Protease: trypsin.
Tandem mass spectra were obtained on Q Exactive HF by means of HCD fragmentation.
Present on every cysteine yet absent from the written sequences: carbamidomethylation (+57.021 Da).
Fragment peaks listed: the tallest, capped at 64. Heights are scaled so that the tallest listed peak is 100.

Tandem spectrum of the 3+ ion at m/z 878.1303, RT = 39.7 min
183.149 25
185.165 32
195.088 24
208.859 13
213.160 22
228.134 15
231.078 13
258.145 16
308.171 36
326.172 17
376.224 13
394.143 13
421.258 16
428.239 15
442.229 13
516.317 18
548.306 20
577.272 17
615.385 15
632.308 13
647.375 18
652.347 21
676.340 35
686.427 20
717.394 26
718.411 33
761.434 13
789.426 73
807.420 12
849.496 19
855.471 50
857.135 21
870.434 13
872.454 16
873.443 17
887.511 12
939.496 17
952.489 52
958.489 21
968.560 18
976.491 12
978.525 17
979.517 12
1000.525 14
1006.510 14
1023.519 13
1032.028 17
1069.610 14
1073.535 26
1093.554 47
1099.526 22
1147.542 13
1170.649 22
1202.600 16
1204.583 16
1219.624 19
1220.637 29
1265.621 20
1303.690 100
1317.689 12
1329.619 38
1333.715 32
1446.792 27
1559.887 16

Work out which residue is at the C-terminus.
K, lysine.

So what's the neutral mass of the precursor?
Mass (neutral) 2631.369 Da, computed as (m/z − 1.00728) × 3.

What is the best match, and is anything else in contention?
VLNDKFGIEEGLM(+15.99)TTIHAVTATQK - firm, 99%

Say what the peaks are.
a2 (185.165), b2 (213.160), y2-NH3 (258.145), internal-HAV (308.171), y3 (376.224), internal-IHAV (421.258), y8^2 (428.239), b4 (442.229), y5 (548.306), y6 (647.375), b6 (717.394), y7 (718.411), y8 (855.471), p-NH3^3 (872.454), y16^2 (873.443), b8 (887.511), y18^2 (958.489), y9 (968.560), y19-NH3^2 (1023.519), y19^2 (1032.028), y10 (1069.610), b20^2 (1093.554), y11 (1170.649), b11 (1202.600), y12 (1317.689)
Probably co-isolated: SRGFEVLYM(+15.99)TEPIDEYAVQQLK, 3+, precursor 878.11. Ions: y4 (516.317), b5 (577.272), y5 (615.385), b6 (676.340), b7 (789.426), b8 (952.489), y8 (978.525), b9 (1099.526), y11 (1303.690), b11 (1329.619)